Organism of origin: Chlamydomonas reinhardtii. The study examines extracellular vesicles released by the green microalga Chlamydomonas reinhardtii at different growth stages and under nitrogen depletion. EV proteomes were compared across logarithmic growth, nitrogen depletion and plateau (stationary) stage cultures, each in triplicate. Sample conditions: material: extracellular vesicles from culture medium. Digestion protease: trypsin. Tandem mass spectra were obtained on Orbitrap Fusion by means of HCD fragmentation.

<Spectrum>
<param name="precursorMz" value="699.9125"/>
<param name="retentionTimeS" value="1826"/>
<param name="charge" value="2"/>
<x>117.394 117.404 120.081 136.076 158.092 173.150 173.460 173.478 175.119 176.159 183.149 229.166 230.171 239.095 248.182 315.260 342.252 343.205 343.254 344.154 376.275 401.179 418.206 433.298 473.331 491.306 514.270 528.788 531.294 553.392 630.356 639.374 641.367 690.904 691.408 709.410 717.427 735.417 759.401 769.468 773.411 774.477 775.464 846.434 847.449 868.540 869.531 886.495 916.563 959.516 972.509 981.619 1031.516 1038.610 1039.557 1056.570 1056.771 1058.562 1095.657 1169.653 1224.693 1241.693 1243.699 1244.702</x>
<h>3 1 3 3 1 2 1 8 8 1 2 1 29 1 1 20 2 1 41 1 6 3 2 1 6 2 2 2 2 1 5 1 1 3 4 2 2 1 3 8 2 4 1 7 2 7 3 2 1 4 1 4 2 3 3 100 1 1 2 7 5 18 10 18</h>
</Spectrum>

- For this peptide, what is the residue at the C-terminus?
  It is arginine (R).

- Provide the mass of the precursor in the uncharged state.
  First m/z − 1.00728, then × 2: 1397.810 Da.

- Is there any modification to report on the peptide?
  Yes, it is modified: a TMT 6/10/11-plex tag on the N-terminus.

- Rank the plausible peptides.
  [TMT6plex]-LPLSEVLGGER 99%

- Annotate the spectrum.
  1056.570 y10+, 343.254 b1+, 230.171 whole tag, 315.260 a1+, 769.468 b5+, 175.119 y1+, 846.434 y8+, 868.540 b6+, 630.356 y6+, 981.619 b7+, 959.516 y9+, 691.408 p-H2O++ isotope, 401.179 y4-NH3+, 690.904 p-H2O++, 759.401 y7+, 531.294 y5+, 528.788 y10++, 418.206 y4+, 1095.657 b9+, 639.374 int PLSEVL, 344.154 y3-NH3+, 553.392 b3+, 158.092 y1-NH3+